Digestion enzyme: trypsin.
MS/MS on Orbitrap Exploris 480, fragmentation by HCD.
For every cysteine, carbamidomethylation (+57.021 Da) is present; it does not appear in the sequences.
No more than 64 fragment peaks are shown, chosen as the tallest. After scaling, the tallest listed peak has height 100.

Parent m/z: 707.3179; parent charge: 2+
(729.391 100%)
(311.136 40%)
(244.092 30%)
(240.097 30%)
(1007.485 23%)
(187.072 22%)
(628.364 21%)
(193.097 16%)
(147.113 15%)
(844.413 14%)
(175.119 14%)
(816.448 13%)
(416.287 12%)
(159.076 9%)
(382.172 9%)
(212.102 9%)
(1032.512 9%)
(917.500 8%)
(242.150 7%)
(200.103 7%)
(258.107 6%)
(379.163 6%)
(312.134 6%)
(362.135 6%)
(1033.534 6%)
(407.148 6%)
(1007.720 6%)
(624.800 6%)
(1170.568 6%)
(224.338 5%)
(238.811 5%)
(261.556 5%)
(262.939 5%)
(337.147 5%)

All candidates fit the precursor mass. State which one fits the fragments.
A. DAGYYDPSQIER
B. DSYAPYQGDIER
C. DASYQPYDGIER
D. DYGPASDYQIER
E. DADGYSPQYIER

A - DAGYYDPSQIER.

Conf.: 99%
Interpreted peaks: 159.076 is a2+; 175.119 is y1+; 187.072 is b2+; 242.150 is QI internal; 244.092 is b3+; 729.391 is y6+; 844.413 is y7+; 1007.485 is y8+